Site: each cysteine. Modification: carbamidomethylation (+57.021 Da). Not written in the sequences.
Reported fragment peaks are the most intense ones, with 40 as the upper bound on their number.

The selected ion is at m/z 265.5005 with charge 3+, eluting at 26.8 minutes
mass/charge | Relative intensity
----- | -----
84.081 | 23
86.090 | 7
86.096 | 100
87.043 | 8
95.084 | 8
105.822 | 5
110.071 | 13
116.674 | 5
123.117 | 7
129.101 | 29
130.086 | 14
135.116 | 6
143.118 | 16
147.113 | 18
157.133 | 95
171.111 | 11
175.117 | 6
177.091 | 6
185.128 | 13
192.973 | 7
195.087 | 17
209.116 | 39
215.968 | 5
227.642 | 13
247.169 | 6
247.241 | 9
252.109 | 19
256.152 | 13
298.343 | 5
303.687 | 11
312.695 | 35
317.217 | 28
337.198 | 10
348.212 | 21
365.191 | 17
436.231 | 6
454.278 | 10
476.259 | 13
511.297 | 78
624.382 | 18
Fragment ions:
y1 +K 147.113
y3 +GL 317.217
y4 +H 454.278
y4++ 227.642
y5 +G 511.297
y5++ 256.152
y6 +L 624.382
y6++ 312.695
y7++ +A 348.212
b2 +VA 171.111
y1-H2O 129.101
y1-NH3 130.086
a2 143.118
internal-AL-CO 157.133
internal-AL 185.128
internal-GH 195.087
internal-GHG 252.109
internal-LGHG 365.191
imm(K-NH3) 84.081
imm(L/I) 86.096
imm(H) 110.071
ID: VALGHGLK
P(correct): 99%
Not ruled out: none
Mods: none; Calculated monoisotopic mass: 793.4810 Da; Precursor mass error: -1.7 ppm; Explained intensity: 78%; Cleavages seen: 6 of 7; From protein: FACT complex subunit SSRP1 (Ssrp1, G3HRJ1); Taxon: Cricetulus griseus; Neutral mass: 793.480 Da

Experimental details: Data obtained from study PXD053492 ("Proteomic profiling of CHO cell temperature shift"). The sample comes from Cricetulus griseus. The sample: strain: CHO-K1 (monoclonal antibody producing); material: cells; medium: SFM-II; treatment: 37 °C (no shift). The protein sample was treated with trypsin for digestion. Measured on Orbitrap Eclipse (HCD).